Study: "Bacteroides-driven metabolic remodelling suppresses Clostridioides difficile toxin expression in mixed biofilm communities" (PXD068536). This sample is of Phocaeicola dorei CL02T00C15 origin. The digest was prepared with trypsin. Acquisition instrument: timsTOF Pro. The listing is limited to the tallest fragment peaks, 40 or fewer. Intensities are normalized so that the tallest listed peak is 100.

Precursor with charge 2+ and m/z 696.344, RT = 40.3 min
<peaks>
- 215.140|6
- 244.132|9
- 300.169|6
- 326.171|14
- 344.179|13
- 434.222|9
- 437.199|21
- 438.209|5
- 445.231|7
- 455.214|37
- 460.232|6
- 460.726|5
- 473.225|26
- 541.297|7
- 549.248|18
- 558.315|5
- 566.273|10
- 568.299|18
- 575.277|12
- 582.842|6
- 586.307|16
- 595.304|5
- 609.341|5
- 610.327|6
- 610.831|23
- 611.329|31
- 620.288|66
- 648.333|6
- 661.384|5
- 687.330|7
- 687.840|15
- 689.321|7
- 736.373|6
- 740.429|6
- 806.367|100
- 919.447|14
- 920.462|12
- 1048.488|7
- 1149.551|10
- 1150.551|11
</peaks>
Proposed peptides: {"EITEIWADGTEK": 0.99}
Formula: C61H94N14O23; Share of listed intensity explained: 70%; Cleavages seen: 7 of 11; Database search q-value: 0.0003; Stretches of unproven order: E1-I2, G9-K12
Fragment matches:
a2 215.140
IW internal 300.169
b3-H2O 326.171
b3 344.179
y4 434.222
a4 445.231
b4-H2O 455.214
y8++ 460.232
b4 473.225
y5 549.248
a5 558.315
y10-H2O++ 566.273
b5-H2O 568.299
y10++ 575.277
b5 586.307
y6 620.288
precursor-H2O++ 687.330
y7 806.367
y8 919.447
y9 1048.488
y10 1149.551
y10 M+1 1150.551